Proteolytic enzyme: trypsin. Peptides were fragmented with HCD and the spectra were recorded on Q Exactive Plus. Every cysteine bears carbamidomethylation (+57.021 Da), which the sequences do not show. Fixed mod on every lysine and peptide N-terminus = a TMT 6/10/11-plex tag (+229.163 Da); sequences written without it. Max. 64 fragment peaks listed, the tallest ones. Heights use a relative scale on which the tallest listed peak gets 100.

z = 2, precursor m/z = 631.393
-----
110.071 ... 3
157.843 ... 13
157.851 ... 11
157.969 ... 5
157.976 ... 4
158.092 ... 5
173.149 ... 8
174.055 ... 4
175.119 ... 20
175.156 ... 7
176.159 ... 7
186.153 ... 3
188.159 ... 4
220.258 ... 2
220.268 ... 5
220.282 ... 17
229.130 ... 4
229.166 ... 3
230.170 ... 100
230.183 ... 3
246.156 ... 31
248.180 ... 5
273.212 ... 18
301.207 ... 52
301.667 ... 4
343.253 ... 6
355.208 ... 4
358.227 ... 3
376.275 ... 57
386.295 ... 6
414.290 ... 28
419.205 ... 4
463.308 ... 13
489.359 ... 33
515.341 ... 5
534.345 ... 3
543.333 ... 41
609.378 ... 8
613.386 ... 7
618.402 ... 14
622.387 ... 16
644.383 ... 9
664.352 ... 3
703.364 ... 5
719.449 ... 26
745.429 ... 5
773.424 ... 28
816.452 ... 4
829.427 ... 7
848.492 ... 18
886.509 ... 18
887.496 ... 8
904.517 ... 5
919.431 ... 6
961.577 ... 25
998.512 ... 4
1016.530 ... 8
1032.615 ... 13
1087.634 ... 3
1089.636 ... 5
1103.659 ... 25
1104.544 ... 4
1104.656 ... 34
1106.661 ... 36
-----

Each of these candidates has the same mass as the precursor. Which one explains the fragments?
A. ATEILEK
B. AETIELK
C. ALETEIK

Chosen: C (ALETEIK).

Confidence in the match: very strong
Interpreted peaks: 376.28: y1, 489.36: y2, 618.40: y3, 719.45: y4, 848.49: y5, 961.58: y6, 301.21: b1, 414.29: b2, 543.33: b3, 644.38: b4, 773.42: b5, 886.51: b6, 273.21: a1, 386.30: a2, 515.34: a3, 745.43: a5, 622.39: prec-18^2, 230.17: intact tag
Another precursor seems to contribute: LAECLAEAR (2+, m/z 631.34): 175.12: y1, 246.16: y2, 703.36: b4, 816.45: b5, 919.43: y8, 1016.53: b7